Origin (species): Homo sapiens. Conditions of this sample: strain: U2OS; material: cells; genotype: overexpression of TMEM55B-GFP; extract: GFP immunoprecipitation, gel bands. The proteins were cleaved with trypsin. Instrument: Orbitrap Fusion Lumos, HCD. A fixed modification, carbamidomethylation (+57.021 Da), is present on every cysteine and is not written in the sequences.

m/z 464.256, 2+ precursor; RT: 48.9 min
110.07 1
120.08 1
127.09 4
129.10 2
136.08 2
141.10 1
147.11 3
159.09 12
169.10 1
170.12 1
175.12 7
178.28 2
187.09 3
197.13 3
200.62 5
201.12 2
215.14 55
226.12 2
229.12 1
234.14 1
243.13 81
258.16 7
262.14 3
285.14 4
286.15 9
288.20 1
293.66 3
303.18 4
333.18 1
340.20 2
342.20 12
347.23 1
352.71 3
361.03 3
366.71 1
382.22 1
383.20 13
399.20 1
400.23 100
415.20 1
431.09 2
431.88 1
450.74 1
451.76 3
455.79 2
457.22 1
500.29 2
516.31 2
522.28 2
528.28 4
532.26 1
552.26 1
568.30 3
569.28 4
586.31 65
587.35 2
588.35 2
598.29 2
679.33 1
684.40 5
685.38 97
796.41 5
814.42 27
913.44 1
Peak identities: 159.09: immonium W, 175.12: y1, 200.62: y4^2, 201.12: internal-EV-28, 215.14: a2, 226.12: internal-PGA, 229.12: internal-EV, 243.13: b2, 258.16: internal-VW-28, 285.14: y5-17^2, 286.15: internal-VW, 293.66: y5^2, 303.18: y3, 342.20: b3, 382.22: y4-18, 383.20: y4-17, 399.20: y7-17^2, 400.23: y4, 415.20: internal-EVW, 500.29: a4, 528.28: b4, 569.28: y5-17, 586.31: y5, 685.38: y6, 796.41: y7-18, 814.42: y7
First choice: LEVWPGAR (99%)
PTMs: none; Chemical formula: C43H66N12O11; Monoisotopic mass: 926.4974 Da; Backbone bonds with an ion: 6 of 7; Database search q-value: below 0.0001; Observed mass: 926.497 Da; Order not shown by the fragments: G6-A7